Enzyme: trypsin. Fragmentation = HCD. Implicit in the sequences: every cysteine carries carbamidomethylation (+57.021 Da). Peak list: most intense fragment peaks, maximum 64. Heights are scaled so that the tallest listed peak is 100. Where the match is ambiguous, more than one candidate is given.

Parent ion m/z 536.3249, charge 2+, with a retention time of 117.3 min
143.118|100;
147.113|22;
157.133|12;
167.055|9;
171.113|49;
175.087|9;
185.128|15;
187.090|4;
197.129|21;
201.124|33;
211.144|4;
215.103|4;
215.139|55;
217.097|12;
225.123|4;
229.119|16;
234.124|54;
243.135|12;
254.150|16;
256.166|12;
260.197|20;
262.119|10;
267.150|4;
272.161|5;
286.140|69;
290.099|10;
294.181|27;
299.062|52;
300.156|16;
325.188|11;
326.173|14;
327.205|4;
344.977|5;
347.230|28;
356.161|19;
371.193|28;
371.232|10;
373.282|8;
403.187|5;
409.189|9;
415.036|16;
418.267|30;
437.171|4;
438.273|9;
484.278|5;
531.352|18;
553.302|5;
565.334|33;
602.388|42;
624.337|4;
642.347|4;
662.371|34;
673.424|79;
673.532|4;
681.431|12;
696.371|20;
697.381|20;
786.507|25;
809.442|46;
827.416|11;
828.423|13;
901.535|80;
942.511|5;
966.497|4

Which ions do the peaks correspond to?
147.113: y1
260.197: y2
347.230: y3
418.267: y4
531.352: y5
602.388: y6
673.424: y7
786.507: y8
901.535: y9
171.113: b2
286.140: b3
143.118: a2
157.133: IA-CO internal
185.128: IA internal
201.124: SL internal
215.103: VD internal
229.119: DI internal
254.150: LAS-H2O internal
256.166: IAA internal
272.161: LAS internal
300.156: DIA internal
327.205: AALA internal
371.193: DIAA internal

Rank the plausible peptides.
AVDIAALASLK - 0.99

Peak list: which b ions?
b2 and b3.

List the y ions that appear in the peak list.
y1, y2, y3, y4, y5, y6, y7, y8 and y9.

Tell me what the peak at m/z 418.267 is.
The ion at m/z 418.267 is y4, corresponding to the last 4 residues (ASLK), charge 1+.